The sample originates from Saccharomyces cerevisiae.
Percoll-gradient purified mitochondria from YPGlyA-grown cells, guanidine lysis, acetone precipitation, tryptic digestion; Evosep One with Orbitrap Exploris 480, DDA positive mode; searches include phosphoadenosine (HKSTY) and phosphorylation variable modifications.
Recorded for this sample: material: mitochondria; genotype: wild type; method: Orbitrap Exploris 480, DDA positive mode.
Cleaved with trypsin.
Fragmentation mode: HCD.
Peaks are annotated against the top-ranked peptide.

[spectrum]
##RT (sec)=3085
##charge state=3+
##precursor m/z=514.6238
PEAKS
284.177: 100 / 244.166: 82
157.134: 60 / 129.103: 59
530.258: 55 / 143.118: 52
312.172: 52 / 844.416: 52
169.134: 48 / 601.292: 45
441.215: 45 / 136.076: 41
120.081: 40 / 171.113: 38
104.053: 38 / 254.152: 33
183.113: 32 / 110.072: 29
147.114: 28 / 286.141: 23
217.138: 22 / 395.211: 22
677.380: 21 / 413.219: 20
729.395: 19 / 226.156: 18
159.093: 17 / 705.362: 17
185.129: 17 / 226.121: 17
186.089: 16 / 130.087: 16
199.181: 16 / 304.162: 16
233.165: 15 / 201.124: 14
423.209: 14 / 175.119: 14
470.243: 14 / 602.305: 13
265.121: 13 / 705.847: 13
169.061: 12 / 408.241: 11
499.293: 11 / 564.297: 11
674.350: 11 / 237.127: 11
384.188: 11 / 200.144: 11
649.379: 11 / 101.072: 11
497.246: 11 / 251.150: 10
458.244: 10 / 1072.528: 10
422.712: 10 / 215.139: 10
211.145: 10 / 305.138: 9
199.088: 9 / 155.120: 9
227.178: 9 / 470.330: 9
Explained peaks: y1 (147.114) | y2 (244.166) | y4 (470.330) | b2 (171.113) | b7 (677.380) | b10 (1072.528) | y1-H2O (129.103) | y1-NH3 (130.087) | y2-H2O (226.156) | a2 (143.118) | a7 (649.379) | Q immonium (101.072) | M immonium (104.053) | H immonium (110.072) | Y immonium (136.076)
Assignment: LGQHIGAMTYLLPK 90%
Modifications: none
Formula: C71H116N18O18S
Theoretical neutral mass: 1540.8436 Da
Error: +3.9 ppm
Species: Saccharomyces cerevisiae
Observed mass: 1540.850 Da
Stretches of unproven order: L1-G2, Q3-A7, M8-Y10